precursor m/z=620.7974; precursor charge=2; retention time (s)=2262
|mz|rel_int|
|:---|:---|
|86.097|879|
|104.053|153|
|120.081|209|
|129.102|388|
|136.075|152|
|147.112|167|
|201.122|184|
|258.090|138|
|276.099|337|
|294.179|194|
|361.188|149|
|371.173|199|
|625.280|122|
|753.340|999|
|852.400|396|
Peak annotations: 147.112 = y1; 294.179 = y2; 625.280 = y5; 753.340 = y7; 852.400 = y8; 276.099 = b3; 129.102 = y1-18; 258.090 = b3-18; 371.173 = b4-18; 201.122 = internal SL; 86.097 = L/I immonium; 104.053 = M immonium; 120.081 = F immonium
What it could be:
1) MGSLVGASDEFK, probability 99%
PTMs: none
Elemental formula: C53H85N13O19S
Error: -0.2 ppm
Share of listed intensity explained: 94%
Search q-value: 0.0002
Organism: Saccharomyces cerevisiae
Observed mass: 1239.580 Da

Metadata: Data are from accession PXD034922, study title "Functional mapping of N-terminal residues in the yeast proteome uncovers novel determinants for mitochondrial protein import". The sample derives from Saccharomyces cerevisiae. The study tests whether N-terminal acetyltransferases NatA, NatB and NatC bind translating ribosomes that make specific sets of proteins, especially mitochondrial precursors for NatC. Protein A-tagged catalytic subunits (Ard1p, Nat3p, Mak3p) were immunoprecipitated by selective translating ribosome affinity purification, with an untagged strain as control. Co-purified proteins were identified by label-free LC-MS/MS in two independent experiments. Sample conditions: strain: BY4741; material: cells; genotype: ARD1-protein A tagged; treatment: bait Ard1p (NatA); extract: IgG affinity purification of translating ribosomes (sel-TRAP). Proteins were proteolysed with trypsin. Instrument used: Q Exactive. Fragmentation used: HCD.